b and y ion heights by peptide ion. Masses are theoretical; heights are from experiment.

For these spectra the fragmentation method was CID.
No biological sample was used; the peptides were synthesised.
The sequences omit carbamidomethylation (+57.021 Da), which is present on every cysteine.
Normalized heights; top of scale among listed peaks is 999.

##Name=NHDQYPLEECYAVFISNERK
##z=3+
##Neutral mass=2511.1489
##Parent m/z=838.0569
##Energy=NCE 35
248.101/1 <b4^2>;252.109/74 <b2>;303.214/55 <y2>;367.136/61 <b3>;
373.711/9 <y6^2>;378.159/10 <b6^2>;432.257/11 <y3>;447.246/30 <y7^2>;
495.195/63 <b4>;496.780/21 <y8^2>;499.222/32 <b8^2>;532.298/58 <y9^2>;
546.299/62 <y4>;563.744/31 <b9^2>;633.331/271 <y5>;643.759/87 <b10^2>;
658.258/234 <b5>;693.845/70 <y11^2>;725.291/162 <b11^2>;746.416/330 <y6>;
755.311/16 <b6>;758.367/87 <y12^2>;760.809/211 <b12^2>;810.343/198 <b13^2>;
822.888/53 <y13^2>;868.395/59 <b7>;879.430/30 <y14^2>;893.484/406 <y7>;
927.956/999 <y15^2>;940.420/33 <b15^2>;983.936/14 <b16^2>;992.552/188 <y8>;
997.437/61 <b8>;1040.957/8 <b17^2>;1063.589/146 <y9>;1073.517/317 <y17^2>;
1105.478/55 <b18^2>;1126.480/61 <b9>;1183.529/52 <b19^2>;1199.560/9 <y19^2>;
1226.653/53 <y10>;1286.511/39 <b10>;1386.683/22 <y11>;1449.574/12 <b11>;
1515.726/16 <y12>;1520.611/20 <b12>;1619.679/27 <b13>;1854.906/1 <y15>

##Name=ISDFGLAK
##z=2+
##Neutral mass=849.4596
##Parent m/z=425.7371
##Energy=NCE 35
147.113/16 <y1>;194.631/1 <y4^2>;201.123/358 <b2>;218.150/35 <y2>;
268.166/1 <y5^2>;316.150/52 <b3>;325.679/4 <y6^2>;331.234/10 <y3>;
369.195/8 <y7^2>;388.255/90 <y4>;463.219/20 <b4>;520.240/10 <b5>;
535.324/165 <y5>;633.324/26 <b6>;650.351/999 <y6>;704.361/25 <b7>;
737.383/783 <y7>

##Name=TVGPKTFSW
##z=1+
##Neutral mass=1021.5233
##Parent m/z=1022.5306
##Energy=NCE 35
292.129/1 <y2>;355.198/6 <b4>;439.198/11 <y3>;483.293/80 <b5>;
540.245/27 <y4>;584.340/123 <b6>;668.340/79 <y5>;731.409/355 <b7>;
765.393/334 <y6>;818.441/288 <b8>;822.414/999 <y7>;921.483/24 <y8>

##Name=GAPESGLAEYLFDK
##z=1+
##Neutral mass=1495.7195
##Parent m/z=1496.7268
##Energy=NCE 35
442.193/1 <b5>;499.215/7 <b6>;522.292/46 <y4>;612.299/26 <b7>;
683.336/35 <b8>;685.356/296 <y5>;812.378/79 <b9>;814.398/194 <y6>;
885.435/204 <y7>;975.442/174 <b10>;998.519/50 <y8>;1055.541/118 <y9>;
1088.526/233 <b11>;1142.573/318 <y10>;1235.594/144 <b12>;1271.615/15 <y11>;
1350.621/325 <b13>;1368.668/999 <y12>;1439.705/29 <y13>

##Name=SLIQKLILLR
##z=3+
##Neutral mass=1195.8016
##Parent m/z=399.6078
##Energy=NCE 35
144.605/1 <y2^2>;175.119/35 <y1>;201.123/105 <b2>;201.147/105 <y3^2>;
257.689/15 <y4^2>;285.684/6 <b5^2>;288.203/44 <y2>;314.207/21 <b3>;
314.231/21 <y5^2>;342.226/57 <b6^2>;378.279/25 <y6^2>;401.287/1 <y3>;
442.266/72 <b4>;442.308/72 <y7^2>;455.310/29 <b8^2>;498.850/999 <y8^2>;
511.852/7 <b9^2>;514.371/59 <y4>;555.392/11 <y9^2>;570.361/20 <b5>;
627.455/9 <y5>;683.445/55 <b6>;755.550/5 <y6>;796.529/11 <b7>;
883.609/1 <y7>;909.613/1 <b8>